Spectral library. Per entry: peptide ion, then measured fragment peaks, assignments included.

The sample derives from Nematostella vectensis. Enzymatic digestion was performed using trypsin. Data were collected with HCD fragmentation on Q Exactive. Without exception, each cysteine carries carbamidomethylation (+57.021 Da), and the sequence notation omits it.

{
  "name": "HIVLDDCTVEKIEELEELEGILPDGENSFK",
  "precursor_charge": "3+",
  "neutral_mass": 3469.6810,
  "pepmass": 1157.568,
  "m_z": [240.135, 243.134, 251.150, 254.028, 259.092, 294.182, 315.161, 332.208, 350.218, 372.176, 381.214, 416.307, 463.301, 495.258, 501.213, 513.192, 578.328, 675.355, 681.320, 693.357, 742.403, 776.887, 785.361, 841.407, 841.910, 875.396, 876.378, 893.223, 893.399, 898.447, 898.972, 954.436, 962.462, 1006.484, 1026.991, 1035.483, 1049.503, 1053.503, 1070.036, 1072.013, 1083.537, 1119.568, 1120.556, 1148.056, 1148.563, 1149.047, 1176.585, 1177.064, 1182.549, 1219.110, 1233.106, 1287.620, 1289.635, 1290.156, 1291.135, 1305.638, 1310.652, 1418.705, 1419.727, 1424.708, 1457.702, 1547.759, 1552.766, 1611.263, 1611.785, 1612.308, 1676.785, 2826.208],
  "rel": [14, 42, 324, 23, 25, 21, 22, 112, 119, 43, 24, 19, 78, 75, 20, 20, 65, 21, 227, 72, 33, 26, 21, 31, 38, 24, 36, 39, 999, 38, 22, 87, 114, 481, 137, 37, 23, 140, 24, 22, 131, 97, 70, 78, 159, 78, 564, 208, 212, 27, 85, 31, 88, 97, 38, 211, 62, 101, 39, 34, 26, 35, 26, 80, 70, 23, 71, 24],
  "annotation": ["", "internal IE", "b2", "", "internal EE", "y2", "", "b3-H2O", "b3", "internal IEE", "y3", "", "b4", "y4", "", "internal PDGEN", "b5", "", "y6", "b6", "", "b13²⁺", "", "b14²⁺", "b14²⁺ M+1", "y8-H2O", "y8-NH3", "", "y8", "", "", "b8", "b16²⁺", "y9", "b17²⁺", "b9-H2O", "", "b9", "", "y19-H2O²⁺", "b18²⁺", "y10", "", "b19²⁺", "b19²⁺ M+1", "", "y11", "", "b10", "", "b21²⁺", "y12-H2O", "b22²⁺", "", "", "y12", "b11", "y13", "", "", "", "y14", "b13", "", "", "", "y15", ""]
}
Conf.: 99%

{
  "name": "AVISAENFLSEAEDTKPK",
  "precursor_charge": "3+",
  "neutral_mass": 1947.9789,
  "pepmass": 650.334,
  "m_z": [136.076, 143.118, 147.113, 159.076, 159.090, 171.113, 173.092, 173.129, 175.119, 178.134, 183.113, 183.149, 185.165, 187.072, 197.128, 199.180, 201.087, 201.123, 211.144, 215.139, 217.134, 223.108, 223.155, 226.082, 226.155, 227.175, 234.124, 239.176, 242.149, 244.093, 244.166, 245.130, 251.124, 251.150, 254.150, 260.197, 262.118, 282.183, 284.197, 285.135, 288.118, 300.155, 315.130, 361.198, 372.258, 387.189, 391.159, 402.162, 410.207, 417.162, 460.314, 473.309, 486.253, 488.236, 531.220, 532.197, 542.331, 549.229, 588.334, 594.813, 599.274, 631.826, 645.283, 662.317, 688.362, 689.845, 701.365, 712.341, 717.373, 744.343, 745.366, 745.881, 754.368, 762.400, 780.394, 781.378, 786.432, 788.415, 789.403, 789.893, 824.895, 833.400, 836.934, 841.452, 843.387, 845.933, 850.466, 850.955, 860.443, 878.478, 881.435, 889.939, 907.002, 911.451, 917.456, 1004.489, 1071.508, 1117.577, 1264.640, 1378.683],
  "rel": [278, 999, 326, 127, 138, 619, 171, 123, 101, 42, 137, 152, 96, 40, 39, 205, 72, 235, 100, 63, 124, 144, 258, 85, 135, 77, 97, 39, 125, 79, 478, 158, 47, 378, 106, 150, 77, 56, 74, 77, 98, 107, 87, 74, 62, 89, 64, 95, 317, 43, 92, 192, 42, 104, 70, 70, 90, 136, 101, 102, 74, 115, 126, 114, 70, 88, 82, 76, 128, 72, 84, 273, 108, 42, 257, 72, 104, 253, 353, 305, 88, 408, 81, 84, 71, 43, 273, 124, 39, 78, 77, 194, 176, 75, 196, 684, 105, 355, 138, 100],
  "annotation": ["", "a2", "y1", "internal SA", "", "b2", "internal AE-CO", "internal IS-CO", "", "", "internal IS-H2O", "", "", "", "", "", "internal AE", "internal IS", "", "", "", "", "", "internal EN-H2O", "y2-H2O", "", "internal NF-CO", "", "", "internal EN", "y2", "", "", "", "", "", "internal NF", "", "b3", "", "internal SAE", "", "internal AEN", "", "y3", "", "internal ENF", "internal SAEN", "", "internal SEAE", "", "y4", "", "", "", "", "", "", "y5", "", "", "", "", "", "", "y12²⁺", "", "", "y6", "", "y13-H2O²⁺", "", "y13²⁺", "", "", "y14-NH3²⁺", "", "y7", "", "", "y15-NH3²⁺", "y15²⁺", "", "", "", "", "", "", "", "", "y16-NH3²⁺", "y16²⁺", "", "", "y8", "y9", "", "y10", "y11", "y12"]
}
Conf.: 99%